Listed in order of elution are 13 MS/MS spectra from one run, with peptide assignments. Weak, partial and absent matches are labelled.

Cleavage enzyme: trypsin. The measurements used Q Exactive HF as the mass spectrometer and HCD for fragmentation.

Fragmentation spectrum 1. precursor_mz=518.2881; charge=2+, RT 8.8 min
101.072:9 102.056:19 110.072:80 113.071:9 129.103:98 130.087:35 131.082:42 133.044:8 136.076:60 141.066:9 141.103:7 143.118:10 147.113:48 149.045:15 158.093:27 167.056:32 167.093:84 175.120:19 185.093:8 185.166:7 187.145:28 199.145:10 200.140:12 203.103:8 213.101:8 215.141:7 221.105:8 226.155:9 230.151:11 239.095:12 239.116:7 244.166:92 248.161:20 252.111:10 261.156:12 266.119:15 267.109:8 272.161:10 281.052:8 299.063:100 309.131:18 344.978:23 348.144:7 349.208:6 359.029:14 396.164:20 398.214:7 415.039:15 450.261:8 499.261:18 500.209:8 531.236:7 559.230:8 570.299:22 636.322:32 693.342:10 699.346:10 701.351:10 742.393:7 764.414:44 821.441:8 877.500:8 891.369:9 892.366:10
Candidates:
1) [Carbamidomethyl]-TLKGETTTK | more likely than not
Ions assigned:
m/z 147.113: y1
m/z 248.161: y2
m/z 349.208: y3
m/z 450.261: y4
m/z 636.322: y6
m/z 764.414: y7
m/z 877.500: y8
m/z 272.161: b2
m/z 129.103: y1-H2O
m/z 130.087: y1-NH3
m/z 230.151: y2-H2O
m/z 131.082: a1
m/z 244.166: a2
m/z 102.056: imm(E)

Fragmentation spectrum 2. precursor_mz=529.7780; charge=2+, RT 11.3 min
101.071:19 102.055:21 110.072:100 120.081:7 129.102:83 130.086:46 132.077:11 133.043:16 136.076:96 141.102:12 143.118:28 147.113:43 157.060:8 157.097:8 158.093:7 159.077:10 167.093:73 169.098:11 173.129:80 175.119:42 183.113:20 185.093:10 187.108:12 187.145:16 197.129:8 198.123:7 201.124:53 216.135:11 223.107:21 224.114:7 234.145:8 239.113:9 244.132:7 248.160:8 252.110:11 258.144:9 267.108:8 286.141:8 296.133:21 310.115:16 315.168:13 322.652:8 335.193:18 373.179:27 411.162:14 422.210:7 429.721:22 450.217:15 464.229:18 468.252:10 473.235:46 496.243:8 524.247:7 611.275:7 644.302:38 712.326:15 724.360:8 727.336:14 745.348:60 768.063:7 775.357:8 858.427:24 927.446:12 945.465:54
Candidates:
1) ISITH[Carbamidomethyl]DTSK | more likely than not
Ions assigned:
m/z 147.113: y1
m/z 234.145: y2
m/z 335.193: y3
m/z 450.217: y4
m/z 644.302: y5
m/z 322.652: y5++
m/z 745.348: y6
m/z 373.179: y6++
m/z 858.427: y7
m/z 429.721: y7++
m/z 945.465: y8
m/z 473.235: y8++
m/z 201.124: b2
m/z 724.360: b6
m/z 129.102: y1-H2O
m/z 130.086: y1-NH3
m/z 216.135: y2-H2O
m/z 727.336: y6-H2O
m/z 927.446: y8-H2O
m/z 464.229: y8-H2O++
m/z 183.113: b2-H2O
m/z 173.129: a2
m/z 296.133: internal TH[Carbamidomethyl]
m/z 310.115: internal H[Carbamidomethyl]D
m/z 411.162: internal TH[Carbamidomethyl]D
m/z 524.247: internal ITH[Carbamidomethyl]D
m/z 110.072: imm(H)

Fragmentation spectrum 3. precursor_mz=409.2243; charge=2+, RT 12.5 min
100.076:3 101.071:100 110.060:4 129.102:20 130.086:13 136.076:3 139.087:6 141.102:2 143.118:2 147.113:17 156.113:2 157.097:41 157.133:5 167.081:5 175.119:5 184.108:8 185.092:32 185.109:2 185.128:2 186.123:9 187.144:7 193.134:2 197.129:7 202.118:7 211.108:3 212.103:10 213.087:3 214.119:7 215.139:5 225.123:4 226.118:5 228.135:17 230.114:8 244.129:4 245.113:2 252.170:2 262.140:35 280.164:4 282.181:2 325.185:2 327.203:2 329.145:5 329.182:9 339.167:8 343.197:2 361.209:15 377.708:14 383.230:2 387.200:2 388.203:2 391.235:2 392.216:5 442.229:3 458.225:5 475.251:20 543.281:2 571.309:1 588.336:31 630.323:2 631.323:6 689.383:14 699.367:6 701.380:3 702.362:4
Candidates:
1) [Carbamidomethyl]-ATLNVDK | highly likely
Mods: carbamidomethylation on the N-terminus; Residues the ladder does not order: none
Ions assigned:
m/z 147.113: y1
m/z 262.140: y2
m/z 361.209: y3
m/z 475.251: y4
m/z 588.336: y5
m/z 689.383: y6
m/z 230.114: b2
m/z 343.197: b3
m/z 129.102: y1-H2O
m/z 130.086: y1-NH3
m/z 244.129: y2-H2O
m/z 245.113: y2-NH3
m/z 458.225: y4-NH3
m/z 571.309: y5-NH3
m/z 212.103: b2-H2O
m/z 325.185: b3-H2O
m/z 101.071: a1
m/z 202.118: a2
m/z 186.123: internal NV-CO
m/z 187.144: internal TL-CO
m/z 197.129: internal TL-H2O
m/z 214.119: internal NV
m/z 215.139: internal TL
m/z 228.135: internal LN
m/z 327.203: internal LNV
m/z 329.145: internal NVD
m/z 329.182: internal TLN
m/z 442.229: internal LNVD

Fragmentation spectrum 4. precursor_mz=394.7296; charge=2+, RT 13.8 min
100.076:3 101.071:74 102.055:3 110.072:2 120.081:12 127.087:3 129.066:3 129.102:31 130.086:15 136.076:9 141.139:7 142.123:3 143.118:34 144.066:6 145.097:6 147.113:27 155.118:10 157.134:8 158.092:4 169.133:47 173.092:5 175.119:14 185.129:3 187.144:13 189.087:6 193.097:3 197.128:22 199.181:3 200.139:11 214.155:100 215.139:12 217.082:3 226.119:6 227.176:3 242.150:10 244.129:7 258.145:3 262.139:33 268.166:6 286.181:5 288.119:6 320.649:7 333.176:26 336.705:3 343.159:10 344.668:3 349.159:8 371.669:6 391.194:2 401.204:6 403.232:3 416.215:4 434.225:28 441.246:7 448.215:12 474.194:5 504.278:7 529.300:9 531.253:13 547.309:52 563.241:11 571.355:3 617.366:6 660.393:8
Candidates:
1) [Carbamidomethyl]-AILTADK | highly likely
Mods: carbamidomethylation on the N-terminus; Residues the ladder does not order: none
Ions assigned:
m/z 147.113: y1
m/z 262.139: y2
m/z 333.176: y3
m/z 434.225: y4
m/z 547.309: y5
m/z 660.393: y6
m/z 129.066: b1
m/z 242.150: b2
m/z 129.102: y1-H2O
m/z 130.086: y1-NH3
m/z 244.129: y2-H2O
m/z 416.215: y4-H2O
m/z 529.300: y5-H2O
m/z 101.071: a1
m/z 214.155: a2
m/z 145.097: internal TA-CO
m/z 173.092: internal TA
m/z 187.144: internal LT-CO
m/z 197.128: internal LT-H2O
m/z 199.181: internal IL-CO
m/z 215.139: internal LT
m/z 227.176: internal IL
m/z 288.119: internal TAD
m/z 401.204: internal LTAD

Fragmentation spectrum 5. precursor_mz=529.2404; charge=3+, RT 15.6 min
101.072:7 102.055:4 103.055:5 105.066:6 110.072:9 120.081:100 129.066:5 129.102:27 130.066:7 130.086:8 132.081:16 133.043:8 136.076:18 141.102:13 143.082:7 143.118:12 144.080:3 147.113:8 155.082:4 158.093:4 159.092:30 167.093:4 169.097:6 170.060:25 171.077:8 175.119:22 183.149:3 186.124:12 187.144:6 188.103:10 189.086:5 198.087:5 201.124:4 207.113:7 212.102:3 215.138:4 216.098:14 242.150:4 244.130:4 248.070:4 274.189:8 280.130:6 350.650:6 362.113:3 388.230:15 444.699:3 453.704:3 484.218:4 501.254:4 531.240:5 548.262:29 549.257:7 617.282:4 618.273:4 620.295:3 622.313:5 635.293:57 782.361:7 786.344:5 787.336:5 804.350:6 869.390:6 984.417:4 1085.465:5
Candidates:
1) [Carbamidomethyl]-WEKTDSFSC[Carbamidomethyl]NVR | about even
2) WE[Carbamidomethyl]KTDSFSC[Carbamidomethyl]NVR | less likely
3) WEK[Carbamidomethyl]TDSFSC[Carbamidomethyl]NVR | less likely
Positional isomers that this scan does not fully resolve.
Ions assigned, assuming the first:
m/z 175.119: y1
m/z 274.189: y2
m/z 388.230: y3
m/z 548.262: y4
m/z 635.293: y5
m/z 782.361: y6
m/z 869.390: y7
m/z 984.417: y8
m/z 1085.465: y9
m/z 501.254: b3
m/z 804.350: b6
m/z 158.093: y1-NH3
m/z 531.240: y4-NH3
m/z 617.282: y5-H2O
m/z 618.273: y5-NH3
m/z 484.218: b3-NH3
m/z 350.650: b5-NH3++
m/z 786.344: b6-H2O
m/z 787.336: b6-NH3
m/z 248.070: internal SC[Carbamidomethyl]
m/z 362.113: internal SC[Carbamidomethyl]N
m/z 102.055: imm(E)
m/z 120.081: imm(F)
m/z 133.043: imm(C(cam))
m/z 159.092: imm(W)

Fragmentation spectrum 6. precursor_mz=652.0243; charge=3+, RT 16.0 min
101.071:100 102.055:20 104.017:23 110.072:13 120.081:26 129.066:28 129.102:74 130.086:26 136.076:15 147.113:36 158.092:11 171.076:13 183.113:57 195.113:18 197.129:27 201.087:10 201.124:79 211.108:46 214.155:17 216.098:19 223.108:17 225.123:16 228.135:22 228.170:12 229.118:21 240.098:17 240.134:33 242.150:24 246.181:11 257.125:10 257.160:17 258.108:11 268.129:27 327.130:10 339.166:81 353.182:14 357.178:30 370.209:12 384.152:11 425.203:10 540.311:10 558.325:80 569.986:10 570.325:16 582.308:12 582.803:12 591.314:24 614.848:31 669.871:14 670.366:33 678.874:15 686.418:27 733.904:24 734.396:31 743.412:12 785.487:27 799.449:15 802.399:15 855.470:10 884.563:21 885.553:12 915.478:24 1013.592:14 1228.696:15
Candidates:
1) EVQLQQSGAEVVKPGASVK | more likely than not
Ions assigned:
m/z 147.113: y1
m/z 246.181: y2
m/z 558.325: y6
m/z 686.418: y7
m/z 785.487: y8
m/z 884.563: y9
m/z 1013.592: y10
m/z 1228.696: y13
m/z 614.848: y13++
m/z 678.874: y14++
m/z 799.449: y16++
m/z 229.118: b2
m/z 357.178: b3
m/z 129.102: y1-H2O
m/z 130.086: y1-NH3
m/z 228.170: y2-H2O
m/z 540.311: y6-H2O
m/z 669.871: y14-H2O++
m/z 670.366: y14-NH3++
m/z 733.904: y15-H2O++
m/z 734.396: y15-NH3++
m/z 211.108: b2-H2O
m/z 339.166: b3-H2O
m/z 102.055: a1
m/z 201.124: a2
m/z 129.066: internal GA
m/z 201.087: internal AE
m/z 214.155: internal QL-CO
m/z 216.098: internal QS
m/z 228.135: internal VQ
m/z 240.098: internal GAE-H2O
m/z 242.150: internal QL
m/z 257.125: internal QQ
m/z 258.108: internal GAE
m/z 370.209: internal QLQ
m/z 101.071: imm(Q)

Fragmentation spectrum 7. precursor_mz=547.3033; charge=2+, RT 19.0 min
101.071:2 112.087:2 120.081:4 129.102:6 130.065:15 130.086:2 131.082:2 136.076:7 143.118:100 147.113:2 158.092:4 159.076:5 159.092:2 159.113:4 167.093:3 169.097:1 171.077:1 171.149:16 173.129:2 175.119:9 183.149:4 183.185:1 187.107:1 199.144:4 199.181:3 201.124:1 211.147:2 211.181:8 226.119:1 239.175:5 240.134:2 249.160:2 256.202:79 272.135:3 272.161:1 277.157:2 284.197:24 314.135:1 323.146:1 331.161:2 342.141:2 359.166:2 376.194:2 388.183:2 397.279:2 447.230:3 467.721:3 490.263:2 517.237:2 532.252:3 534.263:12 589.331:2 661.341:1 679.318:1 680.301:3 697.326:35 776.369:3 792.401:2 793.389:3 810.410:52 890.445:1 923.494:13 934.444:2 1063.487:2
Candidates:
1) [Carbamidomethyl]-LLIYSASNR | highly likely
Mods: carbamidomethylation on the N-terminus; Residues the ladder does not order: S7-N8
Ions assigned:
m/z 175.119: y1
m/z 376.194: y3
m/z 447.230: y4
m/z 534.263: y5
m/z 697.326: y6
m/z 810.410: y7
m/z 923.494: y8
m/z 284.197: b2
m/z 397.279: b3
m/z 158.092: y1-NH3
m/z 272.135: y2-NH3
m/z 359.166: y3-NH3
m/z 517.237: y5-NH3
m/z 679.318: y6-H2O
m/z 680.301: y6-NH3
m/z 792.401: y7-H2O
m/z 793.389: y7-NH3
m/z 143.118: a1
m/z 256.202: a2
m/z 131.082: internal SA-CO
m/z 159.076: internal SA
m/z 249.160: internal IY-CO
m/z 277.157: internal IY
m/z 112.087: imm(R-NH3)
m/z 136.076: imm(Y)

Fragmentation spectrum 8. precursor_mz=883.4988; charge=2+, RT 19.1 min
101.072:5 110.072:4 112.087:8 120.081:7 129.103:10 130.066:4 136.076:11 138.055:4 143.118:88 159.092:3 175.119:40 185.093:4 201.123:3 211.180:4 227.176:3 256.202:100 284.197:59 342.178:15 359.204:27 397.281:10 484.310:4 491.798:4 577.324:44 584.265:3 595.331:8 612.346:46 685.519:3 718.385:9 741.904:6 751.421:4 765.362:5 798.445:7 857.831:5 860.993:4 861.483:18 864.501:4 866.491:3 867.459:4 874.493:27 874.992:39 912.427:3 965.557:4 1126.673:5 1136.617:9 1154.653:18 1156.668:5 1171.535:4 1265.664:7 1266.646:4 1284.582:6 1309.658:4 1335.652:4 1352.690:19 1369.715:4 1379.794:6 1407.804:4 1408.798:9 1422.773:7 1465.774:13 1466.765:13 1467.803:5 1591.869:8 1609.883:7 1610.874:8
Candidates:
1) [Carbamidomethyl]-LLISEGNTLRPGVPSR | highly likely
Mods: carbamidomethylation on the N-terminus; Residues the ladder does not order: G6-N7, T8-R10, P11-V13, P14-S15
Ions assigned:
m/z 175.119: y1
m/z 359.204: y3
m/z 612.346: y6
m/z 491.798: y9++
m/z 577.324: y11++
m/z 1369.715: y13
m/z 741.904: y14++
m/z 798.445: y15++
m/z 284.197: b2
m/z 397.281: b3
m/z 484.310: b4
m/z 1154.653: b10
m/z 1407.804: b13
m/z 1591.869: b15
m/z 342.178: y3-NH3
m/z 751.421: y7-NH3
m/z 864.501: y8-NH3
m/z 965.557: y9-NH3
m/z 1136.617: y11-NH3
m/z 1265.664: y12-NH3
m/z 1352.690: y13-NH3
m/z 1465.774: y14-NH3
m/z 867.459: b8-H2O
m/z 143.118: a1
m/z 256.202: a2
m/z 1379.794: a13
m/z 874.493: parent-H2O++
m/z 874.992: parent-NH3++
m/z 185.093: internal PS
m/z 201.123: internal IS
m/z 227.176: internal LI
m/z 112.087: imm(R-NH3)
m/z 1466.765: y14-NH3 isotope

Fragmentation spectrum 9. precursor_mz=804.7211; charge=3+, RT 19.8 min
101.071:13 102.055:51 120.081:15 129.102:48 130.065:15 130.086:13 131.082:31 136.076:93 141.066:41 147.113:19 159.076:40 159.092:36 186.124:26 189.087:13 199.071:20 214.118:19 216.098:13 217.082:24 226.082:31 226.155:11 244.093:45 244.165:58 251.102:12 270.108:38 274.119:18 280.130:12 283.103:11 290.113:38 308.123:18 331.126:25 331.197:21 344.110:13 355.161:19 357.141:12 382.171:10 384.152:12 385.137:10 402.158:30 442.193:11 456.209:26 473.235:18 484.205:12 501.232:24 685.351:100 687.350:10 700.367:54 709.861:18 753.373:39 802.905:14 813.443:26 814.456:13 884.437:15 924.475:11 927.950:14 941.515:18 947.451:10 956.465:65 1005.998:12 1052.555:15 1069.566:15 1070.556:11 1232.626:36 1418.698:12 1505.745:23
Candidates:
1) ASENVGSYVSWYQQKPEQSPK | more likely than not
Ions assigned:
m/z 147.113: y1
m/z 244.165: y2
m/z 331.197: y3
m/z 685.351: y6
m/z 813.443: y7
m/z 941.515: y8
m/z 1069.566: y9
m/z 1232.626: y10
m/z 1418.698: y11
m/z 709.861: y11++
m/z 1505.745: y12
m/z 753.373: y12++
m/z 802.905: y13++
m/z 884.437: y14++
m/z 927.950: y15++
m/z 956.465: y16++
m/z 1005.998: y17++
m/z 159.076: b2
m/z 402.158: b4
m/z 501.232: b5
m/z 129.102: y1-H2O
m/z 130.086: y1-NH3
m/z 226.155: y2-H2O
m/z 924.475: y8-NH3
m/z 947.451: y16-H2O++
m/z 141.066: b2-H2O
m/z 270.108: b3-H2O
m/z 384.152: b4-H2O
m/z 385.137: b4-NH3
m/z 484.205: b5-NH3
m/z 131.082: a2
m/z 473.235: a5
m/z 186.124: internal NV-CO
m/z 189.087: internal SE-CO
m/z 199.071: internal SE-H2O
m/z 214.118: internal NV
m/z 216.098: internal QS
m/z 217.082: internal SE
m/z 226.082: internal EN-H2O
m/z 244.093: internal EN
m/z 251.102: internal SY
m/z 274.119: internal SW
m/z 290.113: internal GSY-H2O
m/z 308.123: internal GSY
m/z 331.126: internal SEN
m/z 355.161: internal PEQ
m/z 442.193: internal PEQS
m/z 101.071: imm(Q)
m/z 102.055: imm(E)
m/z 136.076: imm(Y)
m/z 159.092: imm(W)

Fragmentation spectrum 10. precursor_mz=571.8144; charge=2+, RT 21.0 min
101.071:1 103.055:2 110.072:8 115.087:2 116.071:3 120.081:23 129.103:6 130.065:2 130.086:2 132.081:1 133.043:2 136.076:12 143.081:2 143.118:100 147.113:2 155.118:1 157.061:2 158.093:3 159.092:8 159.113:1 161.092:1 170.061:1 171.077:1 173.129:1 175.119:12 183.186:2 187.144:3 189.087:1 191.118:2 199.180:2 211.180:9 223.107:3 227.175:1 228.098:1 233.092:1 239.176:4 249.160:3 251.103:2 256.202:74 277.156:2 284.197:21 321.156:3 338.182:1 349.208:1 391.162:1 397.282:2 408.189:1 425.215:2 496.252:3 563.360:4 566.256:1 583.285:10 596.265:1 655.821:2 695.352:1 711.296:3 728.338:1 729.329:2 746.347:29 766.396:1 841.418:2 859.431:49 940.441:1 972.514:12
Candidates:
1) [Carbamidomethyl]-LLIYSASYR | highly likely
Mods: carbamidomethylation on the N-terminus; Residues the ladder does not order: none
Ions assigned:
m/z 175.119: y1
m/z 338.182: y2
m/z 425.215: y3
m/z 496.252: y4
m/z 583.285: y5
m/z 746.347: y6
m/z 859.431: y7
m/z 972.514: y8
m/z 284.197: b2
m/z 397.282: b3
m/z 158.093: y1-NH3
m/z 321.156: y2-NH3
m/z 408.189: y3-NH3
m/z 566.256: y5-NH3
m/z 728.338: y6-H2O
m/z 841.418: y7-H2O
m/z 143.118: a1
m/z 256.202: a2
m/z 199.180: internal LI-CO
m/z 223.107: internal YS-CO
m/z 227.175: internal LI
m/z 233.092: internal YS-H2O
m/z 249.160: internal IY-CO
m/z 251.103: internal YS
m/z 277.156: internal IY
m/z 136.076: imm(Y)

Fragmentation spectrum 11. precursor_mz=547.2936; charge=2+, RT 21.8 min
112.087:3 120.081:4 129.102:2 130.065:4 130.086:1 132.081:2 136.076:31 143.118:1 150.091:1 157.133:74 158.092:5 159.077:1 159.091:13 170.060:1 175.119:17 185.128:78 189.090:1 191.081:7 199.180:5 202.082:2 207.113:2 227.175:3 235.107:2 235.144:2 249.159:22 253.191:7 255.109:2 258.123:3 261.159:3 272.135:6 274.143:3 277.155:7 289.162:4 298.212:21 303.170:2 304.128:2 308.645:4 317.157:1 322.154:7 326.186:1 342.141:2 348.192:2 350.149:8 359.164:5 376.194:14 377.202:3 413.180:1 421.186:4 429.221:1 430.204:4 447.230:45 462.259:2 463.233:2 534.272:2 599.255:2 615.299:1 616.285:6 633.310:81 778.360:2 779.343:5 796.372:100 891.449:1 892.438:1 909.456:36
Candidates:
1) ALIYWASNR | more likely than not
Ions assigned:
m/z 175.119: y1
m/z 289.162: y2
m/z 376.194: y3
m/z 447.230: y4
m/z 633.310: y5
m/z 317.157: y5++
m/z 796.372: y6
m/z 909.456: y7
m/z 185.128: b2
m/z 298.212: b3
m/z 158.092: y1-NH3
m/z 272.135: y2-NH3
m/z 359.164: y3-NH3
m/z 429.221: y4-H2O
m/z 430.204: y4-NH3
m/z 615.299: y5-H2O
m/z 616.285: y5-NH3
m/z 308.645: y5-NH3++
m/z 778.360: y6-H2O
m/z 779.343: y6-NH3
m/z 891.449: y7-H2O
m/z 892.438: y7-NH3
m/z 157.133: a2
m/z 159.077: internal AS
m/z 199.180: internal LI-CO
m/z 202.082: internal SN
m/z 227.175: internal LI
m/z 249.159: internal IY-CO
m/z 258.123: internal WA
m/z 277.155: internal IY
m/z 322.154: internal YW-CO
m/z 350.149: internal YW
m/z 421.186: internal YWA
m/z 463.233: internal IYW
m/z 534.272: internal IYWA
m/z 112.087: imm(R-NH3)
m/z 136.076: imm(Y)
m/z 159.091: imm(W)

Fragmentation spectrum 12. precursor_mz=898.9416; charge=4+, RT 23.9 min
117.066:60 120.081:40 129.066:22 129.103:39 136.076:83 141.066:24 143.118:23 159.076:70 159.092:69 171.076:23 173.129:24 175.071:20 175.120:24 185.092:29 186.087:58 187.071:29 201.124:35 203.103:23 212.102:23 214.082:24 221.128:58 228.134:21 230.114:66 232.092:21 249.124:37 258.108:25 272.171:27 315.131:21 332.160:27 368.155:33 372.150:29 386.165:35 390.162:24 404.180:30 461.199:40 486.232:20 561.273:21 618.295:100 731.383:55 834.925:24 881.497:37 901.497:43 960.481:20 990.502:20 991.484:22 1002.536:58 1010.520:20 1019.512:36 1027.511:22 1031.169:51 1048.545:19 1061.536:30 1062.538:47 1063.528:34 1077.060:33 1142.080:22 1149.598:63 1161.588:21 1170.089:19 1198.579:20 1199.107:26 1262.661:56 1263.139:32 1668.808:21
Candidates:
1) SSTGAVTTSNYANWVQEKPDH[Carbamidomethyl]LFTGLIGGTNNR | less likely
2) SSTGAVTTSNYANWVQEKPD[Carbamidomethyl]HLFTGLIGGTNNR | less likely
Positional isomers that this scan does not fully resolve.
Ions assigned, assuming the first:
m/z 175.120: y1
m/z 561.273: y5
m/z 618.295: y6
m/z 731.383: y7
m/z 901.497: y9
m/z 1002.536: y10
m/z 1149.598: y11
m/z 1262.661: y12
m/z 834.925: y15++
m/z 1027.511: y18++
m/z 1077.060: y19++
m/z 1170.089: y20++
m/z 175.071: b2
m/z 404.180: b5
m/z 1161.588: y20-NH3++
m/z 258.108: b3-H2O
m/z 315.131: b4-H2O
m/z 386.165: b5-H2O
m/z 212.102: internal TGA-H2O
m/z 228.134: internal GAV
m/z 230.114: internal TGA
m/z 120.081: imm(F)
m/z 136.076: imm(Y)
m/z 159.092: imm(W)

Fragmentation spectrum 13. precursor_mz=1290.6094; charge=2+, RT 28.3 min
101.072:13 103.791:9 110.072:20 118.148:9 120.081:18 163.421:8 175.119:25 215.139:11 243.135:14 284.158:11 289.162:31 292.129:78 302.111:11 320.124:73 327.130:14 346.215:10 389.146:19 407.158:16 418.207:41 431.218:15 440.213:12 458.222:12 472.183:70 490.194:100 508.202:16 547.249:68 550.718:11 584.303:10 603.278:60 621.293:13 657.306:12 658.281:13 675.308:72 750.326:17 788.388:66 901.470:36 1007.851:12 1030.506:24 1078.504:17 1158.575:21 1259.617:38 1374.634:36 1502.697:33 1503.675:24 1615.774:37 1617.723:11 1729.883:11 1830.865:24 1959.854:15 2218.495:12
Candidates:
1) [Carbamidomethyl]-DFSTLESQLQDTQELLQEENR | more likely than not
Ions assigned:
m/z 175.119: y1
m/z 289.162: y2
m/z 418.207: y3
m/z 547.249: y4
m/z 675.308: y5
m/z 788.388: y6
m/z 901.470: y7
m/z 1030.506: y8
m/z 1158.575: y9
m/z 1259.617: y10
m/z 1374.634: y11
m/z 1502.697: y12
m/z 1615.774: y13
m/z 1830.865: y15
m/z 320.124: b2
m/z 407.158: b3
m/z 508.202: b4
m/z 621.293: b5
m/z 750.326: b6
m/z 1078.504: b9
m/z 657.306: y5-H2O
m/z 658.281: y5-NH3
m/z 302.111: b2-H2O
m/z 389.146: b3-H2O
m/z 490.194: b4-H2O
m/z 603.278: b5-H2O
m/z 292.129: a2
m/z 215.139: internal TL
m/z 243.135: internal LE
m/z 458.222: internal LESQ
m/z 101.072: imm(Q)
m/z 120.081: imm(F)